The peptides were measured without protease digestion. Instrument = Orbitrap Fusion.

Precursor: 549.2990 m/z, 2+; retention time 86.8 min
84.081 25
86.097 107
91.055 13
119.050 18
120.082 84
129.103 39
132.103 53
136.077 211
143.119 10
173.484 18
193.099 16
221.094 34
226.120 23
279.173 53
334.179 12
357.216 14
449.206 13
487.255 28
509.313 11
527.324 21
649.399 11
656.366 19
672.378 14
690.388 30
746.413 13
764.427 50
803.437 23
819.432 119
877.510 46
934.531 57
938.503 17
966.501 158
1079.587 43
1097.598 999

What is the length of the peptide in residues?
Peptide length = 9 residues.

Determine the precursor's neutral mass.
The expression (m/z − 1.00728) × 2 evaluates to 1096.583 Da.

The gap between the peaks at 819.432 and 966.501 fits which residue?
gap=147.069; residue=phenylalanine (F); residue mass=147.068

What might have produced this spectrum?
{"YGLDKIEFL": "near certain"}

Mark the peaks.
immonium K-NH3 at 84.081, immonium L/I at 86.097, immonium F at 120.082, y1 at 132.103, immonium Y at 136.077, a2 at 193.099, b2 at 221.094, y2 at 279.173, b3 at 334.179, int(LDK) at 357.216, b4 at 449.206, y5 at 649.399, b6-H2O at 672.378, b6 at 690.388, y6-H2O at 746.413, y6 at 764.427, b7 at 819.432, y7 at 877.510, y8 at 934.531, a8 at 938.503, b8 at 966.501, parent at 1097.598

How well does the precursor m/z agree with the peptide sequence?
Against the calculated m/z of 549.2975, the error is +2.7 ppm.

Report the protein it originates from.
Importin subunit alpha-5 (KPNA1, P52294), residues 476 to 484; the same sequence is also encoded elsewhere (other genes: 2).